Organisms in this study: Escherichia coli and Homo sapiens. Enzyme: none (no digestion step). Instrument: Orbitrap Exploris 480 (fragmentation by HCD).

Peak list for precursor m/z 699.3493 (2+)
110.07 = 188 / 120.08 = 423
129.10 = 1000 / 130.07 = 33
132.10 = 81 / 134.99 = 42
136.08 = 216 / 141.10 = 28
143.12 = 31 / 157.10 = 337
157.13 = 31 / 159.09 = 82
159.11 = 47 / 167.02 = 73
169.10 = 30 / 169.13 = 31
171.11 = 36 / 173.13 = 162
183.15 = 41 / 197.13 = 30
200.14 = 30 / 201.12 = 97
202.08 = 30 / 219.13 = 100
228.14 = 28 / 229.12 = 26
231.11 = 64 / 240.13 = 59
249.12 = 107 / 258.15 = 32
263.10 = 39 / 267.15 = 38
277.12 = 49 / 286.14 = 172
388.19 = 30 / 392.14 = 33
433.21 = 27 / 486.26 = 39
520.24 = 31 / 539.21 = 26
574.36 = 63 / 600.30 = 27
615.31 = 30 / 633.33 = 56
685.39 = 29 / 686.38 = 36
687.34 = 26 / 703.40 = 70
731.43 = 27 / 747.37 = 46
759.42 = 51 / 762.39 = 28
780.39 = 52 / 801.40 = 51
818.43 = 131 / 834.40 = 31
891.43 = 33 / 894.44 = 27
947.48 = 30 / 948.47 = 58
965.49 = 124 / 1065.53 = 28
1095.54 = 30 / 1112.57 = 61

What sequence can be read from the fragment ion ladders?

Precursor (2+) at m/z 699.3493: neutral mass 1396.684 Da.

From a start of water plus a proton (19.018), the y ions read from the C-terminal end:
y1 132.10: +113.08 = L/I
y2 219.13: +87.03 = S
y? 574.36: +355.23 = a stretch of undetermined residues
y? 703.40: +129.04 = E
y? 818.43: +115.03 = D
y? 965.49: +147.06 = F
y? 1112.57: +147.08 = F
From the final y ion to the whole peptide (MH+): 285.12 = a stretch of undetermined residues

The b series goes from the N-terminus, and its starting value is a proton (1.007):
b? 157.10: +156.09 = perhaps R, or G + V (order unknown)
b? 286.14: +129.04 = E
b? 433.21: +147.07 = F
b? 1065.53: +632.32 = a stretch of undetermined residues
MH+ minus water minus the last b ion: 314.15 = perhaps Q + W (order unknown)

Given the precursor mass, the b ion at 1065.53 and the y ion at 574.36 break bonds that are 241.19 apart: perhaps K + L/I (order unknown)
Given the precursor mass, the b ion at 1065.53 and the y ion at 219.13 break bonds that are 114.04 apart: N

These singly charged ions give only part of the sequence: <156.09>EFFDE<241.19>NSL. Leu and Ile weigh the same, so both are written L.

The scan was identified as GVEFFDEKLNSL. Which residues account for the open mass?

The gap of 156.09 is GV, calculated 156.090.
The gap of 241.19 is KL, calculated 241.179.
Its calculated mass is 1396.687 Da, and the precursor gives 1396.684.

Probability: 99%
Fragment ions: 129.10 -> a_2 | 120.08 -> imm F | 157.10 -> b_2 | 286.14 -> b_3 | 818.43 -> y_7 | 965.49 -> y_8 | 249.12 -> internal EF-28 | 219.13 -> y_2 | 201.12 -> y_2-18 | 132.10 -> y_1 | 703.40 -> y_6 | 574.36 -> y_5 | 1112.57 -> y_9 | 948.47 -> y_8-17 | 801.40 -> y_7-17 | 277.12 -> internal EF | 486.26 -> internal DEKL | 263.10 -> internal FD | 686.38 -> y_6-17 | 392.14 -> internal FDE | 258.15 -> a_3 | 520.24 -> internal FDEK | 200.14 -> internal LN-28 | 1095.54 -> y_9-17 | 947.48 -> y_8-18 | 202.08 -> internal NS | 685.39 -> y_6-18 | 1065.53 -> b_9 | 228.14 -> internal LN | 433.21 -> b_4 | 229.12 -> internal VE